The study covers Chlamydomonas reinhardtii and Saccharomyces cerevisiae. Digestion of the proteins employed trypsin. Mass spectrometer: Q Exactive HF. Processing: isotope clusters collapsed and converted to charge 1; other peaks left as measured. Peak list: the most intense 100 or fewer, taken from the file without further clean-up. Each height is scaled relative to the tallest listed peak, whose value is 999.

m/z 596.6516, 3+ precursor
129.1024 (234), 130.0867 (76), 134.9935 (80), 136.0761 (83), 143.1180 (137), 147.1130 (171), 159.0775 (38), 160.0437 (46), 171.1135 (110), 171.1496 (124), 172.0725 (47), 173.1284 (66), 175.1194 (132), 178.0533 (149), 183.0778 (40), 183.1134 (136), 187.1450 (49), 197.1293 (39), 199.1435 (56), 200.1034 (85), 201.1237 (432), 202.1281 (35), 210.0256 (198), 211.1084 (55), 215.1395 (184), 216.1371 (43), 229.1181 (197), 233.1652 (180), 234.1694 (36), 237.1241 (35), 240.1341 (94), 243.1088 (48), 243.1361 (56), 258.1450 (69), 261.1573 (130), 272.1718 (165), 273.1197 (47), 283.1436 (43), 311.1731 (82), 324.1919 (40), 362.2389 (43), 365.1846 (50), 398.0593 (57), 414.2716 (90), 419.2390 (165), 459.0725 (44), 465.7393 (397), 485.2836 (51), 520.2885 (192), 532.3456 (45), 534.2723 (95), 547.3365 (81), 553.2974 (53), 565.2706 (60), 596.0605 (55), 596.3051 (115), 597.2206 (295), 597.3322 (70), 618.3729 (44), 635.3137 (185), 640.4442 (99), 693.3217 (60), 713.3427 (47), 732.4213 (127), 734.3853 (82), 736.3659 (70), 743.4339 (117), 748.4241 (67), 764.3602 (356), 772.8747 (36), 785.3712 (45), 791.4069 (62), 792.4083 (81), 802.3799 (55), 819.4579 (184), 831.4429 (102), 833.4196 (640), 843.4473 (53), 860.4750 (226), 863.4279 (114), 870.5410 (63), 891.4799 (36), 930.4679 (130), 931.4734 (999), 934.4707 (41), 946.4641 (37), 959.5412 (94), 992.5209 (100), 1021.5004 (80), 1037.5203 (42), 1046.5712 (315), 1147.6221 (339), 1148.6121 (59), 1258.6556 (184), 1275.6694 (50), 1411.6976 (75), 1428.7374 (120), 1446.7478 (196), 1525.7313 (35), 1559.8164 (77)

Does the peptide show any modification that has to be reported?
Modifications to report: none.

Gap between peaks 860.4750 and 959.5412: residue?
For a gap of 99.0662, the match is valine (V), with residue mass 99.0684.

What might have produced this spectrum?
1. EVLGNQTSVQNAKFPR (confidence 99%)

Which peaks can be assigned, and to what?
175.1194 y1 +R, 272.1718 y2 +P, 419.2390 y3 +F, 547.3365 y4 +K, 618.3729 y5 +A, 732.4213 y6 +N, 860.4750 y7 +Q, 959.5412 y8 +V, 1046.5712 y9 +S, 1147.6221 y10 +T, 1275.6694 y11 +Q, 1446.7478 y13 +GN, 1559.8164 y14 +L, 229.1181 b2 +EV, 843.4473 y7-17, 1258.6556 y11-17, 1428.7374 y13-18, 211.1084 b2-18, 324.1919 b3-18, 201.1237 a2, 202.1281 a2 iso1

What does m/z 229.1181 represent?
The m/z 229.1181 peak is b2, meaning the first 2 residues (EV), charge 1+.

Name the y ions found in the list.
y1, y2, y3, y4, y5, y6, y7, y8, y9, y10, y11, y13 and y14.